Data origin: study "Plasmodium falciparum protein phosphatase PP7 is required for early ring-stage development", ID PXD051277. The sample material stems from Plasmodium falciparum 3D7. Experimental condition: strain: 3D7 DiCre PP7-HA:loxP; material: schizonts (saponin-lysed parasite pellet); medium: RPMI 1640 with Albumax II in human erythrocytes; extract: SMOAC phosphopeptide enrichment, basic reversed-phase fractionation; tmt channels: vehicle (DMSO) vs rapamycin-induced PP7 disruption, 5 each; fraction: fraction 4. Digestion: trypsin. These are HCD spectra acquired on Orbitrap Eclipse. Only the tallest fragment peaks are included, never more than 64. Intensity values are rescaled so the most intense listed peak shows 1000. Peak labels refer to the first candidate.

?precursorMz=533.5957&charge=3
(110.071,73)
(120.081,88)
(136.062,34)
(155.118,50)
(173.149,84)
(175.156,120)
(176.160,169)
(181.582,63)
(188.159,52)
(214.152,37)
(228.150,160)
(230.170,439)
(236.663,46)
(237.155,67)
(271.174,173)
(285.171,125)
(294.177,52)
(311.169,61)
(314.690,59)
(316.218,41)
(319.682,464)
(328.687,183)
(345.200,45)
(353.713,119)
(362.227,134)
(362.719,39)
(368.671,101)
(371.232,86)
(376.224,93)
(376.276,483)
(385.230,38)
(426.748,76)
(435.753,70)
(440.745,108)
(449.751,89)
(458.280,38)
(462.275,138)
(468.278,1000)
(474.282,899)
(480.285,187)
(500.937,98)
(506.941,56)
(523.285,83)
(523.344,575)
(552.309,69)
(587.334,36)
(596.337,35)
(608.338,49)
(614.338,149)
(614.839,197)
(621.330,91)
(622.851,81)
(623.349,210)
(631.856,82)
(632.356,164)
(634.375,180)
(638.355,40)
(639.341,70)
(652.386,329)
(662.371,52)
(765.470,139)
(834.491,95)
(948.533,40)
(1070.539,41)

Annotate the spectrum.
376.28: y_1 +K(+229.16), 523.34: y_2 +F, 652.39: y_3 +E, 765.47: y_4 +L, 634.38: y_3-18, 834.49: y_5-98, 948.53: y_6-98, 228.15: b_2-98(2+), 285.17: b_3-98(2+), 368.67: b_4-98(2+), 500.94: prec-98(3+), 120.08: immonium F, 230.17: tag ion

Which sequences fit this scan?
(+229.16)-S(+79.97)RNS(+79.97)LEFK(+229.16) - very high, 99%

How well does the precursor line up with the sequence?
That is an error of -1.2 ppm, since the calculated m/z is 533.5963.

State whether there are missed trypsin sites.
missed=1; after R2.

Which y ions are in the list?
y1, y2, y3 and y4.

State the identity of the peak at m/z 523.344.
m/z 523.344, ion y_2, the last 2 residues (FK), charge 1+.